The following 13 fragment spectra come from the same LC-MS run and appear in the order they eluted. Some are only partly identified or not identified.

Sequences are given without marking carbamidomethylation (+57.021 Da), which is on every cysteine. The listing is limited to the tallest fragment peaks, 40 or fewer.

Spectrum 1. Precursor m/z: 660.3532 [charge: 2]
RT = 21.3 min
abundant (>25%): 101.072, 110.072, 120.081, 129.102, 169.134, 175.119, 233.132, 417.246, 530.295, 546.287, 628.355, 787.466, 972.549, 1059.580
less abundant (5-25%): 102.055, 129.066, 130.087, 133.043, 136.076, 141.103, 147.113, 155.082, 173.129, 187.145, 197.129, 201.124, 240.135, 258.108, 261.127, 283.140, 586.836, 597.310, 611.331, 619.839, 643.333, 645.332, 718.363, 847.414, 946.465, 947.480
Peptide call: M[Oxidation]ISGQKLEIER
Estimated probability: 0.99
Competing matches: none close
Explained intensity: 55% | Species: Homo sapiens | Measured neutral mass: 1318.692 Da
Fragment assignments: y9 = 1059.580, a2 = 233.132, y1 = 175.119, prec-64^2+ = 628.355, y8 = 972.549, y6 = 787.466, y9^2+ = 530.295, immonium Q = 101.072, y3 = 417.246, y4 = 546.287, b2 = 261.127, b2-64 = 197.129, y10^2+ = 586.836, internal-IS-28 = 173.129, internal-IS = 201.124, immonium E = 102.055

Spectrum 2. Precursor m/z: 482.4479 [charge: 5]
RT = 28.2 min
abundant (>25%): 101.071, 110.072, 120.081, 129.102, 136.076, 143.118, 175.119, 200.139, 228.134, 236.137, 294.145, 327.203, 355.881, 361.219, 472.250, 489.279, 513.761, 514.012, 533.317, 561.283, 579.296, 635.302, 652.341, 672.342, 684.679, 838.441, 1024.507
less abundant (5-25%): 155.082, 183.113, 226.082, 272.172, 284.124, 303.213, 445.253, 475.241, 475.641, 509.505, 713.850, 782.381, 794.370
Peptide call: QNLGQEREEEEIRGLHQSVR as its M+1 isotope
Estimated probability: 0.90
Competing matches: none close
Explained intensity: 37% | Species: Homo sapiens | Measured neutral mass: 2407.203 Da (M+1 peak)
Fragment assignments: y4 = 489.279, immonium H = 110.072, y1 = 175.119, y3 = 361.219, y17^3+ = 684.679, y9^3+ = 355.881, y4-18^2+ = 236.137, a1 = 101.071, y4-17 = 472.250, y9^2+ = 533.317, b2-17 = 226.082

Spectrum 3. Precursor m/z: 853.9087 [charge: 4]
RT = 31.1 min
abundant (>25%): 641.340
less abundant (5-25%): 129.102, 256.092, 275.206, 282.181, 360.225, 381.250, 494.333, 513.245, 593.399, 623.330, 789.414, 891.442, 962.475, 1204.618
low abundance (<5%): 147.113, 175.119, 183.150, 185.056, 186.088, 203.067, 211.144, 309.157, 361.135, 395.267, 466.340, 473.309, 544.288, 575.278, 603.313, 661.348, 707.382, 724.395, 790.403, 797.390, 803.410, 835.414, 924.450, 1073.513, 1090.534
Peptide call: DSASQGTGQGDPGPAAGHHAQPLALQATEAEADKK as its M+1 isotope
Estimated probability: 0.85
Competing matches: something else - 0.15
Explained intensity: 31% | Species: Homo sapiens | Measured neutral mass: 3411.606 Da (M+1 peak)
Fragment assignments: y24^2+ = 1204.618, y1-18 = 129.102, b3-18 = 256.092, y9 = 962.475, y8 = 891.442, internal-PLA = 282.181, y2 = 275.206, internal-PLAL = 395.267, y7 = 790.403, y1 = 147.113, b2-18 = 185.056, y24^3+ = 803.410, y10 = 1090.534, y10-17 = 1073.513, y6 = 661.348, b4 = 361.135, b2 = 203.067

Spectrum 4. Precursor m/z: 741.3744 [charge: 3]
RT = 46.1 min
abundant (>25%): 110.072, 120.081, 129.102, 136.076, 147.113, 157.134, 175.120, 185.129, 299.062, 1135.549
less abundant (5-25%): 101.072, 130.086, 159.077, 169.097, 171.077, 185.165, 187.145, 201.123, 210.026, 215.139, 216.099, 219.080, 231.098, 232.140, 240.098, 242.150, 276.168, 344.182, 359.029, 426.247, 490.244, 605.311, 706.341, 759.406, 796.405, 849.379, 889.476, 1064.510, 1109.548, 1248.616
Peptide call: LASTEQTELLASKEDEDTIK as its M+1 isotope
Estimated probability: 0.90
Competing matches: none close
Explained intensity: 46% | Species: Homo sapiens | Measured neutral mass: 2221.101 Da (M+1 peak)
Fragment assignments: y1-18 = 129.102, a2 = 157.134, b2 = 185.129, y1 = 147.113, y10 = 1135.549, y1-17 = 130.086, y9 = 1064.510, y11 = 1248.616, immonium Q = 101.072, y7 = 849.379, y14^2+ = 796.405, y5 = 605.311, internal-TEL = 344.182

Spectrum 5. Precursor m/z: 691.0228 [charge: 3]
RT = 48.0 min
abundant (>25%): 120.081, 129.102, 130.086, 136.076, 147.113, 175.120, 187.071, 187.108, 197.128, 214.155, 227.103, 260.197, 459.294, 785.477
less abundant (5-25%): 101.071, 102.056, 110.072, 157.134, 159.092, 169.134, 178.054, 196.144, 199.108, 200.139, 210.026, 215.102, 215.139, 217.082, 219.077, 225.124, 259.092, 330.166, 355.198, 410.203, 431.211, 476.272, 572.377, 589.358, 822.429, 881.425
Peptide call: QLGEPEKSQDSSPVLSELK
Estimated probability: 0.90
Competing matches: none close
Explained intensity: 43% | Species: Homo sapiens | Measured neutral mass: 2070.047 Da
Fragment assignments: y1-18 = 129.102, y1 = 147.113, y2 = 260.197, a2 = 214.155, y7 = 785.477, y1-17 = 130.086, y5 = 589.358, immonium E = 102.056, y4 = 476.272, internal-LSE = 330.166, b4-18 = 410.203, internal-PEK = 355.198, y15^2+ = 822.429, a1 = 101.071, b2-17 = 225.124

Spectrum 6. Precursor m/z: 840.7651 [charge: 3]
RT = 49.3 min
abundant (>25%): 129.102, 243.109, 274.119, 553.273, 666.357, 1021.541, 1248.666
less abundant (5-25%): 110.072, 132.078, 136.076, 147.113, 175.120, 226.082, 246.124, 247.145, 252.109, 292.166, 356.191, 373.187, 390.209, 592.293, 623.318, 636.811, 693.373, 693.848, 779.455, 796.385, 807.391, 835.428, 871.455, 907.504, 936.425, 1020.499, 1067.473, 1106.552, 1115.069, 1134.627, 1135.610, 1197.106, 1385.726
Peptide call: KYEETQKEVHNLNQLLYSQR
Estimated probability: 0.99
Competing matches: none close
Explained intensity: 60% | Species: Homo sapiens | Measured neutral mass: 2519.273 Da
Fragment assignments: y8 = 1021.541, y10 = 1248.666, y5 = 666.357, y4 = 553.273, internal-NQ = 243.109, y6 = 779.455, y1 = 175.120, y9 = 1134.627, immonium H = 110.072, y7 = 907.504, immonium Y = 136.076, y3 = 390.209, b13^2+ = 807.391, y11 = 1385.726, b11^2+ = 693.848, b10^2+ = 636.811, internal-LNQ = 356.191, y11^2+ = 693.373, b2 = 292.166, y18^2+ = 1115.069, y18-17^2+ = 1106.552, y3-17 = 373.187, y14^2+ = 871.455, internal-HN = 252.109

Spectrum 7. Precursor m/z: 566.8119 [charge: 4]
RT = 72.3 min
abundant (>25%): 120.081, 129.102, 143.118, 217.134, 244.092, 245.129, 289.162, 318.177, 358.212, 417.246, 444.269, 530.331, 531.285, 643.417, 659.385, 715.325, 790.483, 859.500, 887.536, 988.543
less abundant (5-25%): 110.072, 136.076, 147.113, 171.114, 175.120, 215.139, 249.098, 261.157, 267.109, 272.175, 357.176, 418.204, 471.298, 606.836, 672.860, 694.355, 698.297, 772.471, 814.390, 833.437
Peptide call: AVEHKEILDQLESLKLENR
Estimated probability: 0.99
Competing matches: none close
Explained intensity: 38% | Species: Homo sapiens | Measured neutral mass: 2263.218 Da
Fragment assignments: a2 = 143.118, y4 = 531.285, y5 = 659.385, y7 = 859.500, y2 = 289.162, y8 = 988.543, b2 = 171.114, y3 = 418.204, y1 = 175.120, y10-17^2+ = 606.836, immonium H = 110.072, y11^2+ = 672.860, b6 = 694.355, y6 = 772.471, internal-LDQ = 357.176

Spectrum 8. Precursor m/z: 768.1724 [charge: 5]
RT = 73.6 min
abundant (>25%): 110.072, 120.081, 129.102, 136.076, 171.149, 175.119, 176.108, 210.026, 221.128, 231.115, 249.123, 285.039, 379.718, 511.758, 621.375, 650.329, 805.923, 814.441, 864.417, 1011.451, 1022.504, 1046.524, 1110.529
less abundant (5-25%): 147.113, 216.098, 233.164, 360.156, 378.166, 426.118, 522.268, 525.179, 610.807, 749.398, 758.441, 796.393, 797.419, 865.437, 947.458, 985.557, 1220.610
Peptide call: FTEFIEQYTGHVQQQDHHPSQQGQGGLHGIYLR as its M+1 isotope
Estimated probability: 0.55
Competing matches: something else - 0.45
Measured neutral mass: 3835.826 Da (M+1 peak)
Fragment assignments: immonium F = 120.081, y15^2+ = 805.923, y1 = 175.119, immonium H = 110.072, y5 = 621.375, a2 = 221.128, b2-18 = 231.115, b2 = 249.123, immonium Y = 136.076, y6^2+ = 379.718, internal-SQ = 216.098, b3 = 378.166, y15-17^2+ = 797.419, b3-18 = 360.156, y9 = 985.557

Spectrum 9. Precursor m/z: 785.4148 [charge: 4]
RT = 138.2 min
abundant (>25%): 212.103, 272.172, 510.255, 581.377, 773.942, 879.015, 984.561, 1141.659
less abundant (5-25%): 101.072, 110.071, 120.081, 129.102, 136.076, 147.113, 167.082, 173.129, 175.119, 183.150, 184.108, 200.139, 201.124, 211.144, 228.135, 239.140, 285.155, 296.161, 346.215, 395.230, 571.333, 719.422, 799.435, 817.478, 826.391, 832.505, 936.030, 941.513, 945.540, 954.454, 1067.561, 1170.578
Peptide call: ESPPTVDSTQQPNPLPLRLPEMEPLVPR as its M+1 isotope
Estimated probability: 0.90
Competing matches: none close
Explained intensity: 65% | Species: Homo sapiens | Measured neutral mass: 3137.630 Da (M+1 peak)
Fragment assignments: y13^2+ = 773.942, y15^2+ = 879.015, y17^2+ = 984.561, y2 = 272.172, y5 = 581.377, internal-PN = 212.103, internal-PPTVD = 510.255, internal-TV = 201.124, immonium Q = 101.072, internal-PL-28 = 183.150, y16^2+ = 936.030, y9 = 1067.561, y1 = 175.119, internal-PL = 211.144, internal-PN-28 = 184.108, internal-TV-28 = 173.129, internal-PPT = 296.161, internal-PPTV = 395.230

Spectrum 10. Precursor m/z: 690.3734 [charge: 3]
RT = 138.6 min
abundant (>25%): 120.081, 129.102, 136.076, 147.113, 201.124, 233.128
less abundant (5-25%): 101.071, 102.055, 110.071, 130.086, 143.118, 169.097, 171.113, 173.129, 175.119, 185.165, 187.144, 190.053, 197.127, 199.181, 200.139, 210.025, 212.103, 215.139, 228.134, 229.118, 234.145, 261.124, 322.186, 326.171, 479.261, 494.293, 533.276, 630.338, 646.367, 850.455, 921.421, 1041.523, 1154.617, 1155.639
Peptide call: YPPAVQHLVDVGAVEFLSK
Estimated probability: 0.90
Competing matches: none close
Explained intensity: 77% | Species: Homo sapiens | Measured neutral mass: 2068.098 Da
Fragment assignments: immonium Y = 136.076, immonium F = 120.081, y1-18 = 129.102, a2 = 233.128, internal-LS = 201.124, y1 = 147.113, immonium H = 110.071, internal-VQ = 228.134, internal-LS-28 = 173.129, b2 = 261.124, y1-17 = 130.086, y8 = 850.455, y2 = 234.145, internal-PAVQHL = 646.367, immonium Q = 101.071, immonium E = 102.055, internal-PA = 169.097, internal-VE = 229.118, y12-17^2+ = 630.338, y4 = 494.293, internal-AV-28 = 143.118, internal-VQ-28 = 200.139, internal-AV = 171.113

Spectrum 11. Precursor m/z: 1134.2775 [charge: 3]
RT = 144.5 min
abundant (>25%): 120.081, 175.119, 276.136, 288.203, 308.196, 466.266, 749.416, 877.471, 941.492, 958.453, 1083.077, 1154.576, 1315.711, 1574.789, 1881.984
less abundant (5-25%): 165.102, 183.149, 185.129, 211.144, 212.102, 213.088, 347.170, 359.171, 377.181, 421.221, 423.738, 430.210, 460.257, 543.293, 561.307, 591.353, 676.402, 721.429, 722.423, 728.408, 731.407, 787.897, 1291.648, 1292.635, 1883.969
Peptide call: IAFQTPLPPLSAPSVPPIPSVHPVPSQNEDLR
Estimated probability: 0.90
Competing matches: none close
Explained intensity: 80% | Species: Homo sapiens | Measured neutral mass: 3399.811 Da
Fragment assignments: y10 = 1154.576, y17^2+ = 941.492, y2 = 288.203, internal-PLP = 308.196, internal-FQ = 276.136, y17 = 1881.984, y8 = 958.453, immonium F = 120.081, y14 = 1574.789, y25^2+ = 1315.711, internal-PPLSA = 466.266, y1 = 175.119, y20^2+ = 1083.077, b5 = 561.307, y11 = 1291.648, internal-PL = 211.144, y14^2+ = 787.897, b5-18 = 543.293, internal-PL-28 = 183.149, b2 = 185.129, internal-FQT = 377.181, internal-AFQ = 347.170, b4 = 460.257, internal-PSVPPI = 591.353, internal-FQT-18 = 359.171, internal-PSVH = 421.221

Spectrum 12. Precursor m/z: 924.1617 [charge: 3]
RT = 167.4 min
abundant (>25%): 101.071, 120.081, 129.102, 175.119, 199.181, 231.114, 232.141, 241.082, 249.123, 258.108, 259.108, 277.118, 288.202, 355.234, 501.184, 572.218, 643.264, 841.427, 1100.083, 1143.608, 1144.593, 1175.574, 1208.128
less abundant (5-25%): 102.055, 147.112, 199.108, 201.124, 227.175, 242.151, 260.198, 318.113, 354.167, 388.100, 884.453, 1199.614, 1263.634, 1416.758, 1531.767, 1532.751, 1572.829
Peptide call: LIQESPTVELKDKLECELEALVGR as its M+1 isotope
Estimated probability: 0.90
Competing matches: none close
Explained intensity: 34% | Species: Homo sapiens | Measured neutral mass: 2769.463 Da (M+1 peak)
Fragment assignments: a2 = 199.181, immonium Q = 101.071, y20^2+ = 1143.608, y1 = 175.119, y19^2+ = 1100.083, b3 = 355.234, y2 = 232.141, y10 = 1175.574, y21^2+ = 1208.128, y22-17^2+ = 1263.634, immonium E = 102.055, y21-17^2+ = 1199.614, b2 = 227.175, y13 = 1531.767, y12 = 1416.758

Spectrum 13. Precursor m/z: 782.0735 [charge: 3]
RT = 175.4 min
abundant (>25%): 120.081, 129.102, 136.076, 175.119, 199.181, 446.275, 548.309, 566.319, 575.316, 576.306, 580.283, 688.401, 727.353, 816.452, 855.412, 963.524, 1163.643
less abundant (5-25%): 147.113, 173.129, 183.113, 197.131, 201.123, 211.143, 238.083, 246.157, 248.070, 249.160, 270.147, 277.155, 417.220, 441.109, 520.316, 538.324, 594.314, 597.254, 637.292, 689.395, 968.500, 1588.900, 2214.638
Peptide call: LYSCIIGNM[Oxidation]ISLFQIESLAR
Estimated probability: 0.99
Competing matches: none close
Explained intensity: 51% | Species: Homo sapiens | Measured neutral mass: 2343.199 Da
Fragment assignments: immonium F = 120.081, y8 = 963.524, y6 = 688.401, immonium Y = 136.076, y1 = 175.119, y5 = 575.316, y10 = 1163.643, y7 = 816.452, y4 = 446.275, a2 = 249.160, internal-IS = 201.123, b2 = 277.155, internal-SC = 248.070, internal-IS-18 = 183.113, y2 = 246.157, internal-IS-28 = 173.129

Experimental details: The sample derives from Homo sapiens. Sample conditions: material: purified centrosomes; extract: centrosome fraction; method: nanoLC-MS/MS, Q Exactive. Digestion was done with trypsin. MS/MS fragmentation: HCD.